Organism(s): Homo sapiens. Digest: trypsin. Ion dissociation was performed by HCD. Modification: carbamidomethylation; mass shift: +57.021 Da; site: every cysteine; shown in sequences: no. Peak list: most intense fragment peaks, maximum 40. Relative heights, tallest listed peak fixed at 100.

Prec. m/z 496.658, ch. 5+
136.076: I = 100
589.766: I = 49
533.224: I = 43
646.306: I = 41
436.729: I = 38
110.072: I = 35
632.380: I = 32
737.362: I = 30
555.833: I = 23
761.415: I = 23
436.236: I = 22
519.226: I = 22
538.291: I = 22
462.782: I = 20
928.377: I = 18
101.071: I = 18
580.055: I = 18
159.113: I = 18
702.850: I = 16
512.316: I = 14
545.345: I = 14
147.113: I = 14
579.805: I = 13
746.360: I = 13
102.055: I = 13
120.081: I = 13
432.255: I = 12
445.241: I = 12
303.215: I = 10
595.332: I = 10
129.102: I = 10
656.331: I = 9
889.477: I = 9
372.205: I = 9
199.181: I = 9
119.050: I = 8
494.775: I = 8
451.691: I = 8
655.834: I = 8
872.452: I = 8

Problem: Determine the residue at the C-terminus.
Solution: Lysine (K)

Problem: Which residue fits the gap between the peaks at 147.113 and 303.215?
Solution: With a residue mass of 156.101, arginine (R) matches the gap of 156.102.

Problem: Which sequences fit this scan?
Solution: YERDSNYHLLLSVQESLERK
Estimated probability: 0.99

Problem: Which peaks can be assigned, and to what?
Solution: 147.113 y1 | 303.215 y2 | 432.255 y3 | 545.345 y4 | 632.380 y5 | 761.415 y6 | 889.477 y7 | 445.241 y7++ | 494.775 y8++ | 538.291 y9++ | 928.377 b7 | 533.224 b8++ | 589.766 b9++ | 646.306 b10++ | 702.850 b11++ | 746.360 b12++ | 129.102 y1-H2O | 372.205 y6-H2O++ | 872.452 y7-NH3 | 436.236 y7-H2O++ | 436.729 y7-NH3++ | 737.362 b12-H2O++ | 101.071 imm(Q) | 102.055 imm(E) | 110.072 imm(H) | 136.076 imm(Y)

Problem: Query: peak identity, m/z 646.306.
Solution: For m/z 646.306, the assignment is b10++: the first 10 residues (YERDSNYHLL), charge 2+.